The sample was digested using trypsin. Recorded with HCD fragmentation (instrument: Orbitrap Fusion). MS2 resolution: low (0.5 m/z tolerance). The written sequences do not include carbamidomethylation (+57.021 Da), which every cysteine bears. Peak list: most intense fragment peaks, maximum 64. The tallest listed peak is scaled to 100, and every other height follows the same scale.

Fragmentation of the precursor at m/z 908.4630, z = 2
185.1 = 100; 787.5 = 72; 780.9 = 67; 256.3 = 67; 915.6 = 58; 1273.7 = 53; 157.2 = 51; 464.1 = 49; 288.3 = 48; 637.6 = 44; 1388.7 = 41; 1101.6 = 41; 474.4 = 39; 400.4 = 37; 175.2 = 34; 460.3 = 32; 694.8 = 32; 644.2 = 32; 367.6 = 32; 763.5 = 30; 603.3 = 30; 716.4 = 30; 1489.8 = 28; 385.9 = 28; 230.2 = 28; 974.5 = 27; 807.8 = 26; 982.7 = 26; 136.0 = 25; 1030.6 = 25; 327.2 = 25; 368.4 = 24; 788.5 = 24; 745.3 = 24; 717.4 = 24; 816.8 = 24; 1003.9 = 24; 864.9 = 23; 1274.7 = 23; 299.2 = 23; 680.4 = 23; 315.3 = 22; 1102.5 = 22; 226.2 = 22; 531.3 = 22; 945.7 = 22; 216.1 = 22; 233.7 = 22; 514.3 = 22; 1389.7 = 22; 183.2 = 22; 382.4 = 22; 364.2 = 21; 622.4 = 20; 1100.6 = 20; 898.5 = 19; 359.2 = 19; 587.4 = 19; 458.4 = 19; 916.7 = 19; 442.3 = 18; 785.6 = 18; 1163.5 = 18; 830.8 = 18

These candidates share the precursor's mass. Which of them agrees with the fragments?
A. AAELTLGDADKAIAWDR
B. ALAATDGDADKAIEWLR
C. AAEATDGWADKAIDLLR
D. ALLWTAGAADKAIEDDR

Which one? B, ALAATDGDADKAIEWLR.

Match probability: 99%
Fragment assignments:
157.2 a(2)
175.2 y(1)
185.1 b(2)
256.3 b(3)
288.3 y(2)
299.2 a(4)
327.2 b(4)
474.4 y(3)
603.3 y(4)
637.6 y(11)++
694.8 y(12)++
716.4 y(5)
745.3 y(13)++
780.9 y(14)++
787.5 y(6)
788.5 y(6) isotope
898.5 y(7)-NH3
915.6 y(7)
916.7 y(7) isotope
1030.6 y(8)
1100.6 b(12)
1101.6 y(9)
1102.5 y(9) isotope
1273.7 y(11)
1274.7 y(11) isotope
1388.7 y(12)
1389.7 y(12) isotope
1489.8 y(13)